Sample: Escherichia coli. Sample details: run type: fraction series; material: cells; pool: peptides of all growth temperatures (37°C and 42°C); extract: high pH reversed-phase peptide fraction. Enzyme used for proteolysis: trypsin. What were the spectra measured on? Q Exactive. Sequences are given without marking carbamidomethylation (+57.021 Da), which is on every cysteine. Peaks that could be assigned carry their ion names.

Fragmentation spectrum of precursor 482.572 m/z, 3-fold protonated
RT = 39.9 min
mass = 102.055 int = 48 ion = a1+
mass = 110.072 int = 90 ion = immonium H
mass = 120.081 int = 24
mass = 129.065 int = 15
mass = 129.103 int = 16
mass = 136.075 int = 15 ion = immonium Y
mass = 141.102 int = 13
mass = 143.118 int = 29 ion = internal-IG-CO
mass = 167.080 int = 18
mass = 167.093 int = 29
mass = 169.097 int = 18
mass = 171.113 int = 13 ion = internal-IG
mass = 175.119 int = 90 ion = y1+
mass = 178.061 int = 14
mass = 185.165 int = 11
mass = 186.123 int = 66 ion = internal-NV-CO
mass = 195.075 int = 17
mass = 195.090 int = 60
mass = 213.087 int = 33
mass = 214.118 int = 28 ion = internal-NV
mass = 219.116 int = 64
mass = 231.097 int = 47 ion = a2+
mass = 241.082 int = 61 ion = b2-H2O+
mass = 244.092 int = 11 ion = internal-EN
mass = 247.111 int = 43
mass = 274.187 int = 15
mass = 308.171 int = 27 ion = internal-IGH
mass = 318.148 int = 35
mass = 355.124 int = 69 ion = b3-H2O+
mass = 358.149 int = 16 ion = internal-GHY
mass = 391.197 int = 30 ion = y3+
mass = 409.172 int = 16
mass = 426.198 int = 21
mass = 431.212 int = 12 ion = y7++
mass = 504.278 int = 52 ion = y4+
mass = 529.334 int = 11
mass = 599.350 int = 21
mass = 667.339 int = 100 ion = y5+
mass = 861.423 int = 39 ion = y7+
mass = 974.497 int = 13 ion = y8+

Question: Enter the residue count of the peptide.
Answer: The peptide has 12 residues.

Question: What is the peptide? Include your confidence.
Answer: {"EENVIGHYITDR": 0.99}

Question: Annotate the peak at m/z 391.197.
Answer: m/z 391.197 represents y3+, namely the last 3 residues (TDR), charge 1+.

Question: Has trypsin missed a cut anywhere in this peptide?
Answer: None present.